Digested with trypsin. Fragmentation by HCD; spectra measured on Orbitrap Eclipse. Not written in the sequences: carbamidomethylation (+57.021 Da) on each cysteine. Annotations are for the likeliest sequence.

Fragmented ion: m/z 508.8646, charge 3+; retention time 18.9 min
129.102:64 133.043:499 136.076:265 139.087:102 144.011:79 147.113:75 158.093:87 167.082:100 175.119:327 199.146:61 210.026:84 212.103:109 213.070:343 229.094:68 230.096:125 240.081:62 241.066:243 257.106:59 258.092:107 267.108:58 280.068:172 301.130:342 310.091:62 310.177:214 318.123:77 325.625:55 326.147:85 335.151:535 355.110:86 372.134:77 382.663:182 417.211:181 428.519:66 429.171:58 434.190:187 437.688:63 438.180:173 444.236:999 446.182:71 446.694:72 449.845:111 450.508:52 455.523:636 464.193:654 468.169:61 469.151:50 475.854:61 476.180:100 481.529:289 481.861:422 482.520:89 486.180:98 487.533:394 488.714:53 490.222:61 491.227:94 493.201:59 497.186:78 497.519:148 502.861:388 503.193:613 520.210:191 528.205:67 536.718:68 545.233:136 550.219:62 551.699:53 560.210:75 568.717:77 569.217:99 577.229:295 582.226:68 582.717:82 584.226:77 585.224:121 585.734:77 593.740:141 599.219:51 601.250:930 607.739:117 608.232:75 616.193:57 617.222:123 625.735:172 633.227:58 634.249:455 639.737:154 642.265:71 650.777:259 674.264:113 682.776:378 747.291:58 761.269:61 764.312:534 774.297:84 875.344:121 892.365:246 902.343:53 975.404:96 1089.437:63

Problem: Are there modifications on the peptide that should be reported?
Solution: Yes, it is modified: oxidation on M5.

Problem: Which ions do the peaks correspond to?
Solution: 175.119 (y1+ +R) | 335.151 (y2+ +C) | 464.193 (y3+ +E) | 601.250 (y4+ +H) | 301.130 (y4++) | 764.312 (y5+ +Y) | 382.663 (y5++) | 892.365 (y6+ +Q) | 446.694 (y6++) | 520.210 (y7++ +M(+15.99)) | 577.229 (y8++ +N) | 634.249 (y9++ +N) | 682.776 (y10++ +P) | 455.523 (y10+++) | 258.092 (b2+ +CP) | 372.134 (b3+ +N) | 486.180 (b4+ +N) | 761.269 (b6+ +M(+15.99)Q) | 158.093 (y1-NH3+) | 318.123 (y2-NH3+) | 446.182 (y3-H2O+) | 584.226 (y4-NH3+) | 747.291 (y5-NH3+) | 875.344 (y6-NH3+) | 437.688 (y6-H2O++) | 438.180 (y6-NH3++) | 545.233 (y8-CH4SO++) | 568.717 (y8-NH3++) | 625.735 (y9-NH3++) | 650.777 (y10-CH4SO++) | 674.264 (y10-NH3++) | 240.081 (b2-H2O+) | 355.110 (b3-NH3+) | 468.169 (b4-H2O+) | 469.151 (b4-NH3+) | 569.217 (b5-CH4SO+) | 616.193 (b5-NH3+) | 133.043 (a1+) | 230.096 (a2+) | 487.533 (precursor-CH4SO+++) | 502.861 (precursor-H2O+++) | 503.193 (precursor-NH3+++) | 212.103 (internal PN) | 229.094 (internal NN) | 267.108 (internal HE) | 326.147 (internal PNN) | 136.076 (imm Y)

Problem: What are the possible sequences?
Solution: CPNNM(+15.99)QYHECR (firm)